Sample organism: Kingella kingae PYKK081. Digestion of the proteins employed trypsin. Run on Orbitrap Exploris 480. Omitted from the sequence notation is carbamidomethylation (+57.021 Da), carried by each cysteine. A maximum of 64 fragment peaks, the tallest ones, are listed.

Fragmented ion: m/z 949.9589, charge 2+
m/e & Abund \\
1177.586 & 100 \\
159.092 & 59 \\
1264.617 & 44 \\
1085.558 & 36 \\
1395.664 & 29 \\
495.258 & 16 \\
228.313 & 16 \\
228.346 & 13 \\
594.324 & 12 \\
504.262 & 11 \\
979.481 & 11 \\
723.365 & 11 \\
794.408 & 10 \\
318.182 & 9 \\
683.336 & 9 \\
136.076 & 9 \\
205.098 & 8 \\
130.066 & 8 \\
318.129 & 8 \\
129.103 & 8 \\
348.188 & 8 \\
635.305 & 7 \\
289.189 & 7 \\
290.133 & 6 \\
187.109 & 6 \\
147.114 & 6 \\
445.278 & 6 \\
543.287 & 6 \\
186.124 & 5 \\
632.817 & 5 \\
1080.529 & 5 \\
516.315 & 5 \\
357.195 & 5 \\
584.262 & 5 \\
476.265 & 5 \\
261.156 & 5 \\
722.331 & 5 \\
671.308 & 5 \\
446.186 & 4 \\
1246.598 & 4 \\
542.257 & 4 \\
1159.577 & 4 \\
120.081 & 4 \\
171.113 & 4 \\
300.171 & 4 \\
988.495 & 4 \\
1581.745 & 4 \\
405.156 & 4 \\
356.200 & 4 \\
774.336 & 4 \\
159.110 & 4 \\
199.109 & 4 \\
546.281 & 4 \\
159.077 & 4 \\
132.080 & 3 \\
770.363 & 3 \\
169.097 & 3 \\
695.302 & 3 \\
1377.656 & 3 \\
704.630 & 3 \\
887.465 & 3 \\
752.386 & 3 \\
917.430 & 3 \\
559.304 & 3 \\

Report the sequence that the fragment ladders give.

Given a precursor m/z of 949.9589 and a charge of 2+, the neutral mass equals 1897.903 Da.

y ladder (C-terminus first), start = water + proton (19.018):
y1 147.114: +128.096 = K
y? 261.156: +114.042 = maybe N, or G + G
y? 348.188: +87.032 = S
y? 495.258: +147.070 = F
y? 594.324: +99.066 = V
y? 723.365: +129.041 = E
y? 794.408: +71.043 = A
y? 979.481: +185.073 = possibly A + N, or G + Q (order not shown)
y? 1080.529: +101.048 = T
y? 1177.586: +97.057 = P
y? 1264.617: +87.031 = S
y? 1395.664: +131.047 = M
y? 1581.745: +186.081 = W
Beyond the last y ion, up to the whole peptide (MH+): 317.17 = residues not identified by this step

b ions in order from the N-terminus, measured from a proton (1.007):
b2 205.098: +204.091 = possibly F + G (order not shown)
b3 318.182: +113.084 = L/I
b4 504.262: +186.080 = W
b5 635.305: +131.043 = M
b6 722.331: +87.026 = S

Result: <gap 204.091>LWMSPT<gap 185.073>AEVFS<gap 114.042>K, incomplete where a mass is shown. L = Leu or Ile.

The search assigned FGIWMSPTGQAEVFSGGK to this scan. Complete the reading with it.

The gap of 204.091 is FG, calculated 204.090.
The gap of 185.073 is GQ, calculated 185.080.
The gap of 114.042 is GG, calculated 114.043.
The whole peptide comes to 1897.903 Da, against 1897.903 measured.

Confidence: near certain
Peak annotations:
imm(F): 120.081
y1-H2O: 129.103
y1: 147.114
internal TG: 159.077
imm(W): 159.092
internal GI: 171.113
y2-H2O: 186.124
y2-NH3: 187.109
internal PT: 199.109
b2: 205.098
y3: 261.156
internal WM-CO: 290.133
b3-H2O: 300.171
internal WM: 318.129
b3: 318.182
y4: 348.188
internal GIW: 357.195
a4: 476.265
y5: 495.258
b4: 504.262
y6: 594.324
y13²⁺: 632.817
b5: 635.305
b6: 722.331
y7: 723.365
y8: 794.408
y10: 979.481
y11: 1080.529
y12-H2O: 1159.577
y12: 1177.586
y13-H2O: 1246.598
y13: 1264.617
y14-H2O: 1377.656
y14: 1395.664
y15: 1581.745